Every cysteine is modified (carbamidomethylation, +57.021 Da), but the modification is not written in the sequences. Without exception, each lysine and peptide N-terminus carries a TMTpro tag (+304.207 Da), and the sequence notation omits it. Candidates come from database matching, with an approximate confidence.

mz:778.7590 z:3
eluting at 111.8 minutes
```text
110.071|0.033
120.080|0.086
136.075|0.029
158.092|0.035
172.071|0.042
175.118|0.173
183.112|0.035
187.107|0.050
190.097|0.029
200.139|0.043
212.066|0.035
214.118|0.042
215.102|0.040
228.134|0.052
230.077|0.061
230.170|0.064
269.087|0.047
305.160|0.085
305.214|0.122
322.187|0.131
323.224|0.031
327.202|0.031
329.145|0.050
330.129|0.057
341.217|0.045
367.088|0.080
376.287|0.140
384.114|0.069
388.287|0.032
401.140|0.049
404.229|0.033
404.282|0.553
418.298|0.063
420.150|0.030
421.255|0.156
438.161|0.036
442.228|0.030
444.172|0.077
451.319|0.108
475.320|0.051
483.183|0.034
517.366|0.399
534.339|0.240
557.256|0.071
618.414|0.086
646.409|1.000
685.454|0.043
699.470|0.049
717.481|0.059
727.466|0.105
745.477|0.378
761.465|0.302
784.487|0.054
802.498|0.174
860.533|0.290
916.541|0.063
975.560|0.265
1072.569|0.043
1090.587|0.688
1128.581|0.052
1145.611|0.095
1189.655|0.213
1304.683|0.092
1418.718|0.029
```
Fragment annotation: 175.118 y1 +R, 322.187 y2 +F, 421.255 y3 +V, 534.339 y4 +I, 761.465 y6 +NI, 860.533 y7 +V, 975.560 y8 +D, 1090.587 y9 +D, 1189.655 y10 +V, 1304.683 y11 +D, 1418.718 y12 +N, 404.282 b1 +V, 517.366 b2 +I, 646.409 b3 +E, 745.477 b4 +V, 802.498 b5 +G, 916.541 b6 +N, 1145.611 b8 +ND, 158.092 y1-NH3, 305.160 y2-NH3, 404.229 y3-NH3, 1072.569 y9-H2O, 727.466 b4-H2O, 784.487 b5-H2O, 1128.581 b8-NH3, 376.287 a1, 618.414 a3, 717.481 a4, 172.071 internal-GN, 187.107 internal-DV-CO, 200.139 internal-NI-CO, 214.118 internal-VN, 215.102 internal-DV, 228.134 internal-NI, 230.077 internal-ND, 327.202 internal-VNI, 329.145 internal-NDV, 330.129 internal-DVD, 341.217 internal-NII, 401.140 internal-GNND, 442.228 internal-DVNI, 444.172 internal-NDVD, 120.080 imm F, 305.214 whole tag
Candidate sequences:
- VIEVGNNDVDDVNIIVFR (confidence 0.99)
Formula: C97[13C]7H169N25[15N]2O33
Calculated monoisotopic mass: 2333.2552 Da
Intensity explained: 88%
Cleavages seen: 16 of 17
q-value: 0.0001
From protein: BOS complex subunit NOMO1 (Nomo1, Q6GQT9)
Protein's organism: Mus musculus
Observed mass: 2333.255 Da
Order not fixed by the main ion series: N13-I14

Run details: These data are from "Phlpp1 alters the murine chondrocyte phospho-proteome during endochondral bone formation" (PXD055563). Taxon: Mus musculus. Recorded for this sample: material: chondrocytes; extract: total protein (unenriched); fraction: 12. The digest was prepared with trypsin. Acquired on Orbitrap Fusion Lumos.